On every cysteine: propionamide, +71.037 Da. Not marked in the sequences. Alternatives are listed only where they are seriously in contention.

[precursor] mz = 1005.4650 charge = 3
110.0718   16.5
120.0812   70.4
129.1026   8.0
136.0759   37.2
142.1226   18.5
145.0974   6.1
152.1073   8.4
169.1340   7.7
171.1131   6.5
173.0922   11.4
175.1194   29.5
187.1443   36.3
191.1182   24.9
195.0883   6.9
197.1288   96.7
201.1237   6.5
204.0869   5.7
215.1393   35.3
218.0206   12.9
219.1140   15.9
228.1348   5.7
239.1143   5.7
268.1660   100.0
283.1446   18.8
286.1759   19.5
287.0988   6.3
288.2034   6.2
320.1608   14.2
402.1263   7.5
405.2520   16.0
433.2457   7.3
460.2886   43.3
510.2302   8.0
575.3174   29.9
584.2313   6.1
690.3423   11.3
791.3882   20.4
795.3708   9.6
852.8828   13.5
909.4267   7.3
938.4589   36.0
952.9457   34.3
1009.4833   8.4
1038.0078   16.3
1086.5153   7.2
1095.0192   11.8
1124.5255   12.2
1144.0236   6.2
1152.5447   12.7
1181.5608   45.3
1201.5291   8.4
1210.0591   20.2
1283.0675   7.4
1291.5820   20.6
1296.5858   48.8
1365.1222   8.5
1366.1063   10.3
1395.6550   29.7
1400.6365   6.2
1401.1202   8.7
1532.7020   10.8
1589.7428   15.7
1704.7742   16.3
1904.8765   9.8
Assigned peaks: y1 +R = 175.12 | y2 +L = 288.20 | y4 +TA = 460.29 | y5 +D = 575.32 | y6 +D = 690.34 | y7 +T = 791.39 | y8 +F = 938.46 | y9 +W = 1124.53 | y10 +G = 1181.56 | y11 +D = 1296.59 | y12 +V = 1395.66 | y13 +H = 1532.70 | y14 +G = 1589.74 | y14^2 = 795.37 | y15 +D = 1704.77 | y15^2 = 852.88 | y16^2 +I = 909.43 | y17 +S = 1904.88 | y17^2 = 952.95 | y18^2 +I = 1009.48 | y19^2 +G = 1038.01 | y20^2 +N = 1095.02 | y21^2 +D = 1152.54 | y22^2 +D = 1210.06 | y23^2 +Y = 1291.58 | y24^2 +F = 1365.12 | y25^2 +A = 1400.64 | b2 +LT = 215.14 | b3 +A = 286.18 | b4 +F = 433.25 | y20-17^2 = 1086.52 | y21-17^2 = 1144.02 | y22-17^2 = 1201.53 | y23-17^2 = 1283.07 | b2-18 = 197.13 | b3-18 = 268.17 | a2 = 187.14 | a4 = 405.25 | internal TA-28 = 145.10 | internal GI = 171.11 | internal TA = 173.09 | internal AF-28 = 191.12 | internal GH = 195.09 | internal IS = 201.12 | internal AF = 219.11 | internal DNG = 287.10 | internal TAF = 320.16 | internal DDNG = 402.13 | imm H = 110.07 | imm F = 120.08 | imm Y = 136.08
Shortlist:
  LTAFYDDNGISIDGHVDGWFTDDTALR | 0.99
PTMs: none | Formula: C134H192N34O46 | Matched intensity: 90% | Backbone bonds with an ion: 24 of 26 | Neutral mass: 3013.373 Da | Order not fixed by the main ion series: L1-T2, T24-A25

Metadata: Digestion enzyme: trypsin. The peptides were measured on Q Exactive.